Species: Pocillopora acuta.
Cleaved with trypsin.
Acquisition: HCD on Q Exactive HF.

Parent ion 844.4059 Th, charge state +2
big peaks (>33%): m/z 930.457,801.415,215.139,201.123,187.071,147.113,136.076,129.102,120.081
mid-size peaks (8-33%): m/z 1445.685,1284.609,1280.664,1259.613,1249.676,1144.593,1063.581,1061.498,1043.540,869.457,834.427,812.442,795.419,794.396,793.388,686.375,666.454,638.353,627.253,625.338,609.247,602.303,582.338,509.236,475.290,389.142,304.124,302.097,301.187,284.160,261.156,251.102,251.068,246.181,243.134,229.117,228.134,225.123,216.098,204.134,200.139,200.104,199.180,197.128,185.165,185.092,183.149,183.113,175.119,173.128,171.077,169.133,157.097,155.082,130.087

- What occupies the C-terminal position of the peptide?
  K, that is, lysine.

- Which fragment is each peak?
  147.11  y1
246.18  y2
475.29  y4
638.35  y5
801.42  y6
930.46  y7
1043.54  y8
1144.59  y9
1259.61  y10
1445.69  y12
243.13  b2
129.10  y1-H2O
130.09  y1-NH3
225.12  b2-H2O
215.14  a2
302.10  internal GED
136.08  immonium Y

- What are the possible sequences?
  ELGEDTIEYYTQVK, very high